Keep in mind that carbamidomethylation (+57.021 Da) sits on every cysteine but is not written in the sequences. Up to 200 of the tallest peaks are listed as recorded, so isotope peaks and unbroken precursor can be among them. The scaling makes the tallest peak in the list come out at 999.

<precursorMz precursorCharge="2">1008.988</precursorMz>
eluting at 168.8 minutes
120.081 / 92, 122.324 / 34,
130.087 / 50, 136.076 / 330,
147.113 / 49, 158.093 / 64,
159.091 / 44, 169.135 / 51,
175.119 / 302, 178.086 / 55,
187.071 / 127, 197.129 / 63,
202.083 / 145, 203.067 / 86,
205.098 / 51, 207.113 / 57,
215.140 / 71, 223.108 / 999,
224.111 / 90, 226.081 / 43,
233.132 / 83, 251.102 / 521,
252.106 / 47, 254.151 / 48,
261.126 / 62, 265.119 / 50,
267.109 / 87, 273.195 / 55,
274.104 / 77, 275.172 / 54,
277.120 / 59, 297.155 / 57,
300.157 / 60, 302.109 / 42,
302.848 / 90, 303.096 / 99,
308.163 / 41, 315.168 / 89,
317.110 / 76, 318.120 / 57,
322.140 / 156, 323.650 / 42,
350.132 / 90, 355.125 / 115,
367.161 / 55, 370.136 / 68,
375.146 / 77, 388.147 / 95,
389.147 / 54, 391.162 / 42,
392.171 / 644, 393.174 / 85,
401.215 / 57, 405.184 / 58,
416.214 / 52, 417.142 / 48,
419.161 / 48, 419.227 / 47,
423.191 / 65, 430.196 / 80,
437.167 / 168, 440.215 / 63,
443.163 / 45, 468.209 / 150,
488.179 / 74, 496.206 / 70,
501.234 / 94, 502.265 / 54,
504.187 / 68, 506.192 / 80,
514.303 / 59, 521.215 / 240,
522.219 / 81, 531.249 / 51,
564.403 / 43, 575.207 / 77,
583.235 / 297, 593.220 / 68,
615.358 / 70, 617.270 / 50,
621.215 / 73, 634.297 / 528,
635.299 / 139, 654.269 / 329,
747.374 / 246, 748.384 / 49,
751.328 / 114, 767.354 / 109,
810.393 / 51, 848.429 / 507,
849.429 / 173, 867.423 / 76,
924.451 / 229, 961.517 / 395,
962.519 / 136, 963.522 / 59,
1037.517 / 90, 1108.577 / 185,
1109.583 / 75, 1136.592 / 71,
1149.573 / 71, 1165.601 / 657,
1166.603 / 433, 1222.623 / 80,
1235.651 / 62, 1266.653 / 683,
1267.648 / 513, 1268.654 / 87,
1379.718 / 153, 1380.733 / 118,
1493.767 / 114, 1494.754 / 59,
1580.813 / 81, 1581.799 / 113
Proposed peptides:
1. SYADSNLTGFLTILEGCR	99%
Modified residues: only the fixed ones | Chemical formula: C87H137N23O30S | Calculated monoisotopic mass: 2015.9622 Da | Species: Proteus mirabilis | Observed mass: 2015.961 Da | Cleavage: one end was not made by the enzyme | Residues whose order the peaks leave open: S1-Y2, G16-C17
Fragment ions: 120.081 (imm F); 136.076 (imm Y); 158.093 (y1-NH3); 175.119 (y1); 187.071 (internal AD); 197.129 (internal LT-H2O); 202.083 (internal SN); 203.067 (internal DS); 205.098 (internal GF); 215.140 (internal LT); 223.108 (a2); 224.111 (a2 13C); 251.102 (b2); 252.106 (b2 13C); 274.104 (internal ADS); 297.155 (internal SNL-H2O); 300.157 (internal LEG); 315.168 (internal SNL); 317.110 (internal DSN); 318.120 (y2-NH3); 322.140 (b3); 350.132 (internal YAD); 375.146 (y3-NH3); 388.147 (internal ADSN); 389.147 (internal ADSN 13C); 392.171 (y3); 393.174 (y3 13C); 416.214 (internal SNLT); 419.161 (b4-H2O); 419.227 (internal LTGF); 430.196 (internal DSNL); 437.167 (b4); 504.187 (y4-NH3); 506.192 (b5-H2O); 521.215 (y4); 522.219 (y4 13C); 617.270 (y5-NH3); 621.215 (b6-NH3); 634.297 (y5); 635.299 (y5 13C); 747.374 (y6); 751.328 (b7); 848.429 (y7); 849.429 (y7 13C); 961.517 (y8); 962.519 (y8 13C); 963.522 (y8 13C2); 1108.577 (y9); 1109.583 (y9 13C); 1165.601 (y10); 1166.603 (y10 13C); 1266.653 (y11); 1267.648 (y11 13C); 1268.654 (y11 13C2); 1379.718 (y12); 1380.733 (y12 13C); 1493.767 (y13); 1580.813 (y14)

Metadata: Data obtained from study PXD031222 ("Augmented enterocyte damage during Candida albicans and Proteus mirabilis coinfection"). Species listed for the study: Candida albicans and Proteus mirabilis HI4320. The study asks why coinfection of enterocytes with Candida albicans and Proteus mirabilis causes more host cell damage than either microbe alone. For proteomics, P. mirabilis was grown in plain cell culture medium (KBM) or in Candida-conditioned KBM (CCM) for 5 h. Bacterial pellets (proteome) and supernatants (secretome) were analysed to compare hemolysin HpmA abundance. The sample: strain: HI4320; medium: KBM cell culture medium; treatment: none (unconditioned medium); time: 5 h. Digested with trypsin. Measured on Q Exactive HF.